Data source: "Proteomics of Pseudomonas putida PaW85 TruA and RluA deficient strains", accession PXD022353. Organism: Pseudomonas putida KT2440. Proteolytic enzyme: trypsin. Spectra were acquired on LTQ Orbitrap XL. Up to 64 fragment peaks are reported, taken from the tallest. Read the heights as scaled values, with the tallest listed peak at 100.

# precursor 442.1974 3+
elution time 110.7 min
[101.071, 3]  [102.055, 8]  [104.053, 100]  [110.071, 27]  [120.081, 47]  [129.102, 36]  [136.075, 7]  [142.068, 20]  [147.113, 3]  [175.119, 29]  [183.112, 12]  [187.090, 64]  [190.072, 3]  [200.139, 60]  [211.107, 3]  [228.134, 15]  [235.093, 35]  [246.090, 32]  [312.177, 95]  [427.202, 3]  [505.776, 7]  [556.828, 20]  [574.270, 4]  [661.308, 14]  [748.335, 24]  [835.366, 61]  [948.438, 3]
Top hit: MMNLSSSFDHR
Certainty: very high, 99%
PTMs: none
Mass error: +0.3 ppm
Matched intensity: 75%
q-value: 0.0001
Measured neutral mass: 1323.570 Da
Residues whose order the peaks leave open: M1-N3
Fragment assignments:
[101.071, 3] [?]  [102.055, 8] [?]  [104.053, 100] [Imm-M]  [110.071, 27] [Imm-H]  [120.081, 47] [Imm-F]  [129.102, 36] [?]  [136.075, 7] [?]  [142.068, 20] [?]  [147.113, 3] [?]  [175.119, 29] [y1]  [183.112, 12] [?]  [187.090, 64] [?]  [190.072, 3] [?]  [200.139, 60] [int. NL-CO]  [211.107, 3] [?]  [228.134, 15] [int. NL]  [235.093, 35] [a2]  [246.090, 32] [int. MN]  [312.177, 95] [y2]  [427.202, 3] [y3]  [505.776, 7] [?]  [556.828, 20] [?]  [574.270, 4] [y4]  [661.308, 14] [y5]  [748.335, 24] [y6]  [835.366, 61] [y7]  [948.438, 3] [y8]